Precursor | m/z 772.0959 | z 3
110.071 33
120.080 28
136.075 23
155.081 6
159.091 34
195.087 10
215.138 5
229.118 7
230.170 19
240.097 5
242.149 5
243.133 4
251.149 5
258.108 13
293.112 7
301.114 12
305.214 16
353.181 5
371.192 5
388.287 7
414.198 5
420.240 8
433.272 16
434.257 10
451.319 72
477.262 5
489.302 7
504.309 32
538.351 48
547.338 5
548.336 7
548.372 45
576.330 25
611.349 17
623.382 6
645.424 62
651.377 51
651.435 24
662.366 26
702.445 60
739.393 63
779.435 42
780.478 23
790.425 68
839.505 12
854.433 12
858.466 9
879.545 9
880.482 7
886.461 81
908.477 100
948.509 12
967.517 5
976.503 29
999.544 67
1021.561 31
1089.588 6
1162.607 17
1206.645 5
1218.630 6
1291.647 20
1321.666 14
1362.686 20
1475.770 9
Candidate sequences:
1. [TMTpro]-DGVYFLYEALHGPPK[TMTpro] (99%)
Modifications: a TMTpro tag on the N-terminus and a TMTpro tag on K15; Molecular formula: C98[13C]14H166N20[15N]4O28; Mass error: +0.2 ppm; Share of listed intensity explained: 52%; Bonds covered: 14 of 14; Protein match: Adenylosuccinate synthetase isozyme 2 (Adss2, P46664); Order not shown by the fragments: none
Fragment matches:
886.461 → b5
451.319 → y1
999.544 → b6
739.393 → b4
645.424 → y3
702.445 → y4
548.372 → y2
779.435 → y11-18^2
110.071 → imm(H)
120.080 → imm(F)
576.330 → b3
136.075 → imm(Y)
1362.686 → b9
1291.647 → b8
1162.607 → b7
305.214 → cleaved tag
839.505 → y5
195.087 → internal HG
1475.770 → b10
858.466 → a5
420.240 → b1
293.112 → internal YE
548.336 → a3
155.081 → internal GP
477.262 → b2
251.149 → internal LH

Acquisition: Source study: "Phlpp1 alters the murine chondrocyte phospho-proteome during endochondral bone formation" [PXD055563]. The sample material stems from Mus musculus. Experimental condition: material: chondrocytes; extract: total protein (unenriched); fraction: 02. Proteolysis was carried out with trypsin. Instrument = Orbitrap Fusion Lumos.